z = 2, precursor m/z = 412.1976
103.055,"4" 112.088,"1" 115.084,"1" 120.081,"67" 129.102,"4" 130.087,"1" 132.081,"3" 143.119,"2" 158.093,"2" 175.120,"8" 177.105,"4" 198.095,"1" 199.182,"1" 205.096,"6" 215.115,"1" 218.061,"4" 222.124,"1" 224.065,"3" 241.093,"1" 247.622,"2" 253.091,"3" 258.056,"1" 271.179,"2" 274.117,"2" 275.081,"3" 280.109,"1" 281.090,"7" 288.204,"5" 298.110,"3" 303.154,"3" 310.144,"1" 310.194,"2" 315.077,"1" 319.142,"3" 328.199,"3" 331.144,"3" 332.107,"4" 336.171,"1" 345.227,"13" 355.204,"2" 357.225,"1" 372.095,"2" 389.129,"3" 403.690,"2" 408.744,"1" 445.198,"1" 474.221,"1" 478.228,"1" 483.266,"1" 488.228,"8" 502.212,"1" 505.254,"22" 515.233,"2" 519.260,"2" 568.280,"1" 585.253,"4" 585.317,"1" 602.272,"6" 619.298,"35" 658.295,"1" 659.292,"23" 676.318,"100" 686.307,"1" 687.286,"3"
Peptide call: FGNC(cam)GIR
P(correct): 0.99
Mods: carbamidomethylation on C4; Chemical formula: C34H54N12O10S; Calculated mass: 822.3807 Da; Error: -0.0 ppm; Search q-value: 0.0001; Neutral mass: 822.381 Da; Residues the ladder does not order: none
Fragment annotation: 175.120 (y(1)) | 288.204 (y(2)) | 345.227 (y(3)) | 505.254 (y(4)) | 619.298 (y(5)) | 676.318 (y(6)) | 205.096 (b(2)) | 319.142 (b(3)) | 158.093 (y(1)-NH3) | 271.179 (y(2)-NH3) | 328.199 (y(3)-NH3) | 488.228 (y(4)-NH3) | 602.272 (y(5)-NH3) | 659.292 (y(6)-NH3) | 177.105 (a(2)) | 403.690 (parent-NH3++) | 218.061 (internal C(cam)G) | 275.081 (internal NC(cam)) | 331.144 (internal C(cam)GI) | 112.088 (immonium R-NH3) | 120.081 (immonium F)

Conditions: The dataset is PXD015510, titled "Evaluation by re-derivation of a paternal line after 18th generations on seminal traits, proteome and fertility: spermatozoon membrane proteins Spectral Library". Sample species: Oryctolagus cuniculus cuniculus. Enzyme used for proteolysis: trypsin. The mass spectrometer was TripleTOF 5600.